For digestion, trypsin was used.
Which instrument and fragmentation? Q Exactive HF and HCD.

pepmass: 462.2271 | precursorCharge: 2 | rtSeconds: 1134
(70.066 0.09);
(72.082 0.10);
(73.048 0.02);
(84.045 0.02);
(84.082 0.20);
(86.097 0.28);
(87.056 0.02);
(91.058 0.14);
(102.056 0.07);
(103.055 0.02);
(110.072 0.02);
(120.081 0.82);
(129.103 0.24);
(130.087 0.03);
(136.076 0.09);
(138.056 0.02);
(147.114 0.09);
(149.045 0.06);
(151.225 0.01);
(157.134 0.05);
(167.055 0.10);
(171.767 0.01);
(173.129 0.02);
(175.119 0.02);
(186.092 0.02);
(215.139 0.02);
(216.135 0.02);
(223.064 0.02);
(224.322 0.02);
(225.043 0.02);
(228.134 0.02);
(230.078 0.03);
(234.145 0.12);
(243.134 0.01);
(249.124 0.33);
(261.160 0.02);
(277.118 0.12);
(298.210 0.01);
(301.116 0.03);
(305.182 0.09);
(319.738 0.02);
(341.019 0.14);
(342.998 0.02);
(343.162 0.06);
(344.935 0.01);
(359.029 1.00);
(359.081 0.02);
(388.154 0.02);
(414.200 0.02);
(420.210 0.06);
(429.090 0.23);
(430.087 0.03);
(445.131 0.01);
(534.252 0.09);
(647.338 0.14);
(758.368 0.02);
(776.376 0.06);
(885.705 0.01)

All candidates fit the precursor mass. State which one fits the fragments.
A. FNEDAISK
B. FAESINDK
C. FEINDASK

FEINDASK, candidate C. How many b and y ions does each candidate match? 3 for A, 2 for B and 8 for C.

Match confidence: 99%
Explained peaks: 120.081: imm F | 249.124: a2 | 86.097: imm L/I | 129.103: y1-H2O | 84.082: imm K-NH3 | 647.338: y6 | 277.118: b2 | 234.145: y2 | 305.182: y3 | 534.252: y5 | 147.114: y1 | 102.056: imm E | 776.376: y7 | 343.162: internal IND | 420.210: y4 | 301.116: internal NDA | 130.087: y1-NH3 | 230.078: internal ND | 84.045: imm E-H2O | 215.139: internal EI-CO | 216.135: y2-H2O | 758.368: y7-H2O | 87.056: imm N | 228.134: internal IN | 414.200: internal INDA | 243.134: internal EI